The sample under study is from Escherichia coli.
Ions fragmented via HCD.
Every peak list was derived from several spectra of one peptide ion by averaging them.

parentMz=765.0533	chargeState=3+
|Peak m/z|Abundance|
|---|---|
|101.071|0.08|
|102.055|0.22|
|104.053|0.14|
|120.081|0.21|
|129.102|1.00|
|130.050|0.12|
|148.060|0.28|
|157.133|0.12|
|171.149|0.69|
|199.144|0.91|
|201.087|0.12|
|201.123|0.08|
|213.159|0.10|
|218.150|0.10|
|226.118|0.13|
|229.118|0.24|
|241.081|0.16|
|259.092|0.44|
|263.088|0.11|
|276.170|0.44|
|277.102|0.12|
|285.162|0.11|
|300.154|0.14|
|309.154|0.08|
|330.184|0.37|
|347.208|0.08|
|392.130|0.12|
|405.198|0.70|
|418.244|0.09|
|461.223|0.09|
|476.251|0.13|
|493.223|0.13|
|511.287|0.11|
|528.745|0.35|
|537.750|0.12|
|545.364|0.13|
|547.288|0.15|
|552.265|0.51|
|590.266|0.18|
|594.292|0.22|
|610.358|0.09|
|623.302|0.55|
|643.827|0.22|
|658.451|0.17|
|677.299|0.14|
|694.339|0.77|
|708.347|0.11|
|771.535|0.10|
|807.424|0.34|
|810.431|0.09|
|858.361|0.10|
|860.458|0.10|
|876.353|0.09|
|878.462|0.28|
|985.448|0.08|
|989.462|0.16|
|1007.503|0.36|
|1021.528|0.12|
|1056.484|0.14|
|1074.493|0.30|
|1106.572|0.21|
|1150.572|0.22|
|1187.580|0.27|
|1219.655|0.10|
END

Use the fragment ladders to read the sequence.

Precursor at m/z 765.0533 and 3+, hence neutral mass 2292.138 Da.

From the C-terminus, the y series, with water plus one proton (19.018) as its origin:
y1 148.060: +129.042 = E
y2 277.102: +129.042 = E
y3 405.198: +128.096 = K
y4 552.265: +147.067 = F
y5 623.302: +71.037 = A
y6 694.339: +71.037 = A
y7 807.424: +113.085 = L/I
y8 878.462: +71.038 = A
y9 1007.503: +129.041 = E
y10 1106.572: +99.069 = V
y11 1219.655: +113.083 = L/I
The last y ion falls 1073.49 short of MH+, which corresponds to an unresolved gap

b series read N-terminus first; origin at a proton (1.007):
b2 199.144: +198.137 = maybe V + V
b3 330.184: +131.040 = M
b4 461.223: +131.039 = M
b5 590.266: +129.043 = E
b6 677.299: +87.033 = S
b? 1074.493: +397.194 = an unresolved gap
b? 1187.580: +113.087 = L/I

The steps fix [198.137]MMES[397.194]LVEALAAFKEE, where a mass stands for residues that they leave open. Any L could be I.

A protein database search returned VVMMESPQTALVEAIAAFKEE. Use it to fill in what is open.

Gap 198.137 -> VV (198.137)
Gap 397.194 -> PQTA (397.196)
Total: 2292.138 Da calculated, 2292.138 Da from the precursor.

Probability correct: 0.99
Matched peaks: {"101.071": "imm Q", "102.055": "imm E", "104.053": "imm M", "120.081": "imm F", "130.050": "y1-H2O", "148.060": "y1", "171.149": "a2", "199.144": "b2", "201.087": "int(EA)", "201.123": "int(VE-CO)", "213.159": "int(LV)", "226.118": "int(PQ)", "229.118": "int(VE)", "259.092": "y2-H2O", "263.088": "int(MM)", "276.170": "int(FK)", "277.102": "y2", "300.154": "int(VEA)", "330.184": "b3", "347.208": "int(AFK)", "392.130": "int(MME)", "405.198": "y3", "418.244": "int(AAFK)", "461.223": "b4", "476.251": "int(AFKE)", "511.287": "int(PQTAL)", "552.265": "y4", "590.266": "b5", "610.358": "int(PQTALV)", "623.302": "y5", "677.299": "b6", "694.339": "y6", "807.424": "y7", "860.458": "y8-H2O", "878.462": "y8", "985.448": "b9-H2O", "1007.503": "y9", "1056.484": "b10-H2O", "1074.493": "b10", "1106.572": "y10", "1187.580": "b11", "1219.655": "y11"}